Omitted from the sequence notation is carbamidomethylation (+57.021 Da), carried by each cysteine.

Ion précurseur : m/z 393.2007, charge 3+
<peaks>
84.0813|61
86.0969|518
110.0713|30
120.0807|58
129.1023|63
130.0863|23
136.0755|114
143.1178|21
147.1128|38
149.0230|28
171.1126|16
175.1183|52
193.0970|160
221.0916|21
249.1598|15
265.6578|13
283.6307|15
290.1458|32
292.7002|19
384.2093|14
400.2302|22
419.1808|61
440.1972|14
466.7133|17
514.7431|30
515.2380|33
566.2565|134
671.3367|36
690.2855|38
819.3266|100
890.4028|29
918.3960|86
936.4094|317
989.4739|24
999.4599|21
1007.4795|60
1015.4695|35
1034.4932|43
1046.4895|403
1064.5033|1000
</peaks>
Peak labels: nothing assigned
First choice: unknown
Neutral mass: 1176.580 Da

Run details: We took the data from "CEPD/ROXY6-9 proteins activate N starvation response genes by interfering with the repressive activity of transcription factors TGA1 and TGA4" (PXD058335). The sample derives from Arabidopsis thaliana. Recorded for this sample: strain: Col-0; material: root; treatment: biotin 150 µM, 1 h; extract: streptavidin pull-down of biotinylated proteins. Digestion: trypsin. Measured on Q Exactive HF. These are deconvoluted peaks, so an ion of higher charge, the precursor included, can appear at its 1+ m/z.